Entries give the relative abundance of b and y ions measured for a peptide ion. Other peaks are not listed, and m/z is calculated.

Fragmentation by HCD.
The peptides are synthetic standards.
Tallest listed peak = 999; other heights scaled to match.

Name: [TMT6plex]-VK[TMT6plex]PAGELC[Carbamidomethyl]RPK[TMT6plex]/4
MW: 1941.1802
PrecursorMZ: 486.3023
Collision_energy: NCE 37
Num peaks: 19
237.168 130 y2²⁺
315.218 40 y3²⁺
329.239 160 b1
343.752 500 b2²⁺
376.276 360 y1
427.797 90 b4²⁺
451.776 470 y5²⁺
456.308 200 b5²⁺
473.328 999 y2
490.627 310 b9³⁺
520.829 989 b6²⁺
538.657 360 y10³⁺
544.808 80 y7²⁺
577.371 300 b7²⁺
580.326 150 y8²⁺
628.853 629 y9²⁺
657.386 100 b8²⁺
1040.651 30 b6
1256.698 120 y9

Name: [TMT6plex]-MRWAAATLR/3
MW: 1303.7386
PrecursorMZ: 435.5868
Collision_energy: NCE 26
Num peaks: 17
175.119 789 y1
195.129 40 y3²⁺
259.160 569 b2²⁺
288.203 70 y2
352.199 90 b3²⁺
387.718 60 b4²⁺
389.251 210 y3
423.236 70 b5²⁺
458.755 250 b6²⁺
460.288 460 y4
509.279 999 b7²⁺
517.312 60 b2
531.325 639 y5
565.821 579 b8²⁺
602.362 330 y6
788.441 330 y7
1017.550 110 b7

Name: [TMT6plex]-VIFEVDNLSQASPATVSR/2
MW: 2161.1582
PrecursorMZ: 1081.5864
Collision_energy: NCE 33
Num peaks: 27
175.119 140 y1
262.151 110 y2
329.239 999 b1
361.219 60 y3
442.323 669 b2
462.267 60 y4
533.304 20 y5
589.391 260 b3
630.357 240 y6
717.389 140 y7
718.434 390 b4
788.426 90 y8
817.502 140 b5
916.485 60 y9
932.529 280 b6
1003.517 160 y10
1046.572 100 b7
1116.601 50 y11
1159.656 70 b8
1230.644 210 y12
1246.688 40 b9
1345.671 80 y13
1374.747 20 b10
1444.739 60 y14
1532.816 20 b12
1573.782 40 y15
1720.850 40 y16

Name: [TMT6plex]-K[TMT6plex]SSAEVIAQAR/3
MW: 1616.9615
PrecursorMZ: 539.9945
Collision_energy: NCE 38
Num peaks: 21
175.119 420 y1
246.156 50 y2
294.218 110 b1²⁺
337.734 80 b2²⁺
381.250 190 b3²⁺
416.768 150 b4²⁺
445.252 180 y4
481.290 789 b5²⁺
530.824 999 b6²⁺
558.336 210 y5
587.366 629 b7²⁺
622.884 490 b8²⁺
657.404 190 y6
686.914 140 b9²⁺
722.432 120 b10²⁺
786.447 140 y7
857.484 120 y8
944.516 70 y9
961.572 70 b5
1031.548 190 y10
1060.640 40 b6